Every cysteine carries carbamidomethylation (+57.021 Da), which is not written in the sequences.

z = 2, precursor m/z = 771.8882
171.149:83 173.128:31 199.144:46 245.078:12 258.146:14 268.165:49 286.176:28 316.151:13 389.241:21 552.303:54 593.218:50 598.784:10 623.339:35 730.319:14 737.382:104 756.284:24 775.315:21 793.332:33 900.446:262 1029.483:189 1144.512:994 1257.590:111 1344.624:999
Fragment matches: 389.241: y3 +IEK, 552.303: y4 +Y, 623.339: y5 +A, 737.382: y6 +N, 900.446: y7 +Y, 1029.483: y8 +E, 1144.512: y9 +D, 1257.590: y10 +I, 1344.624: y11 +S, 199.144: b2 +VV, 286.176: b3 +S, 258.146: y2-H2O, 268.165: b3-H2O, 171.149: a2, 245.078: internal DE, 316.151: internal SID
Hits:
1. VVSIDEYNAYIEK, high
Mods: none | Elemental formula: C70H107N15O24 | Precursor error: +0.3 ppm | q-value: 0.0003 | From protein: Cytochrome aa3 subunit 2 (ctaC, A0AAI8ZIW9) | Position in protein: 257-269 | Species: Clavibacter nebraskensis

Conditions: Biological source: Clavibacter nebraskensis NCPPB 2581. Digestion of the proteins employed trypsin. The instrument was Q Exactive.